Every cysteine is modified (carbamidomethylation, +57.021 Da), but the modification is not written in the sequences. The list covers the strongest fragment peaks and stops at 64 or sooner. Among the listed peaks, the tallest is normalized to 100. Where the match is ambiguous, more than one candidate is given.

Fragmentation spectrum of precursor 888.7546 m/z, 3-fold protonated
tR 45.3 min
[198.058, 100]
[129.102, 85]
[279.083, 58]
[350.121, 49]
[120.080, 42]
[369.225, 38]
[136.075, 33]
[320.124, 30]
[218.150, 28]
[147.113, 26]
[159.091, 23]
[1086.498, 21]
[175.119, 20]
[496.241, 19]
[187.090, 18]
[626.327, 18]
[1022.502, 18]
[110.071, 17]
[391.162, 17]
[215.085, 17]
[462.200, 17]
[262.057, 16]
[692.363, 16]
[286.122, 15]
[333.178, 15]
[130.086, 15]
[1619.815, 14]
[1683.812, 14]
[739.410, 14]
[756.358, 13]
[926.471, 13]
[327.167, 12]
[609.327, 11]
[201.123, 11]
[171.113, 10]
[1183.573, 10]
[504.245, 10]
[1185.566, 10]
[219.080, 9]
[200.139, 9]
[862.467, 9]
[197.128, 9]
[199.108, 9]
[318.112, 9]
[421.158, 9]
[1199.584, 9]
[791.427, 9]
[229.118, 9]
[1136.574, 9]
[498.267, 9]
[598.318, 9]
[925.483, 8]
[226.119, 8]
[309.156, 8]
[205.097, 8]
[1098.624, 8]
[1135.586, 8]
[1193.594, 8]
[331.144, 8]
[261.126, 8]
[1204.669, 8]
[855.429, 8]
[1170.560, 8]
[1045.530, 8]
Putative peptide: MM[Oxidation]AAGFDIKPTQSAICAVM[Oxidation]LYDAK 85%; or M[Oxidation]MAAGFDIKPTQSAICAVM[Oxidation]LYDAK 10%
The doubt is over which residue is modified.
Mods: oxidation on M2 and oxidation on M19
Calculated monoisotopic mass: 2663.2467 Da
Precursor mass error: -1.8 ppm
Backbone bonds with an ion: 14 of 23
Source protein: 2-amino-3-ketobutyrate coenzyme A ligase (kbl, A0A2G9II59)
Position in protein: 310-333
Protein's organism: Prevotella intermedia
Peak annotations (top candidate): {"imm(F)": 120.080, "y1-H2O": 129.102, "y1-NH3": 130.086, "imm(Y)": 136.075, "y1": 147.113, "y2-H2O": 200.139, "y2-NH3": 201.123, "b2-CH4SO": 215.085, "y2": 218.150, "b2": 279.083, "b3-CH4SO": 286.122, "int. PTQ-H2O": 309.156, "int. GFD": 320.124, "int. PTQ": 327.167, "int. CAV": 331.144, "y3": 333.178, "b3": 350.121, "int. AGFD": 391.162, "b4": 421.158, "y4": 496.241, "int. PTQSAI": 598.318, "y5": 609.327, "y6-CH4SO": 692.363, "y6": 756.358, "y7-CH4SO": 791.427, "y7": 855.429, "y8-CH4SO": 862.467, "y8": 926.471, "y9-CH4SO": 1022.502, "y9": 1086.498, "y10-CH4SO": 1135.586, "y22++": 1193.594, "y10": 1199.584, "y15-CH4SO": 1619.815, "y15": 1683.812}

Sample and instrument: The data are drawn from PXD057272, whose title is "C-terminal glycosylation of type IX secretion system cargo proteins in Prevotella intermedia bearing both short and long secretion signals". Sample origin: Prevotella intermedia ATCC 25611 = DSM 20706. Recorded for this sample: strain: ATCC 25611; medium: brain-heart infusion and tryptic soy broth with hemin, vitamin K and cysteine; time: 24 h growth. Digest: trypsin. The measurements were made on Orbitrap Fusion Lumos.